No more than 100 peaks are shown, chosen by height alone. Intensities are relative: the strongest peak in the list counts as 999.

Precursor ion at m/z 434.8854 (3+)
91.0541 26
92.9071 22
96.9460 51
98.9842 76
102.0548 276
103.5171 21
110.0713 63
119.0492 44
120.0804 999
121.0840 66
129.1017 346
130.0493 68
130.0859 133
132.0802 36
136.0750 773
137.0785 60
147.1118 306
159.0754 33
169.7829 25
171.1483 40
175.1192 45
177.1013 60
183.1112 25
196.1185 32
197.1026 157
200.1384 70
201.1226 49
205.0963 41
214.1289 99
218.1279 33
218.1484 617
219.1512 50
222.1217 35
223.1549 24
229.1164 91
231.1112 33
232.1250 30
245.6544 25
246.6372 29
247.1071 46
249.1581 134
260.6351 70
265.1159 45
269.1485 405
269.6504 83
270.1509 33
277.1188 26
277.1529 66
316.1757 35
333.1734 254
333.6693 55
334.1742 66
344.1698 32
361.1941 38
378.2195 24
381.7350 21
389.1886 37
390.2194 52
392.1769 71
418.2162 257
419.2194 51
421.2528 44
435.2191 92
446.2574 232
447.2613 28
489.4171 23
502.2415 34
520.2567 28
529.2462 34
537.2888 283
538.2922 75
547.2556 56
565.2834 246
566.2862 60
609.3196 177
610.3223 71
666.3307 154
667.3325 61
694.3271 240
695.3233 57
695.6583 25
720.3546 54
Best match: GRFGFEYLDAK (prob. 99%)
Formula: C61H87N15O17
Cleavages seen: 9 of 10
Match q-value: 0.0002
Protein match: Putative NADH-quinone oxidoreductase, subunit G (NITMOv2_0163, A0A0K2G6N0)
Protein's organism: Nitrospira moscoviensis
Explained peaks:
y1	147.1118
y2	218.1484
y3	333.1734
y4	446.2574
y5	609.3196
b2	214.1289
b3	361.1941
b4	418.2162
b5	565.2834
b6	694.3271
y1-18	129.1017
y1-17	130.0859
y2-18	200.1384
y2-17	201.1226
y6-18	720.3546
b2-18	196.1185
b2-17	197.1026
b3-17	344.1698
a4	390.2194
a5	537.2888
a6	666.3307
int FG-28	177.1013
int FG	205.0963
int LD	229.1164
int YL-28	249.1581
int FE	277.1188
int YL	277.1529
int YLD	392.1769
imm(E)	102.0548
imm(F)	120.0804
imm(Y)	136.0750
imm(F) M+1	121.0840
imm(Y) M+1	137.0785
y2 M+1	219.1512
y3 M+1	334.1742
b4 M+1	419.2194
y4 M+1	447.2613
a5 M+1	538.2922
b5 M+1	566.2862
y5 M+1	610.3223
a6 M+1	667.3325

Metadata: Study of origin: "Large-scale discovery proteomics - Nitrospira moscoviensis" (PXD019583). Species: Nitrospira moscoviensis. Sample details: run type: fraction series; strain: M-1; genome: NZ_CP011801.1; material: cells; medium: NOB mineral salts medium with nitrite; setting: membrane bioreactor, steady state; extract: soluble protein fraction, high pH reversed-phase fractionated; fraction: high pH fraction 5. Protease for the digest: trypsin. Analysis was carried out on Q Exactive.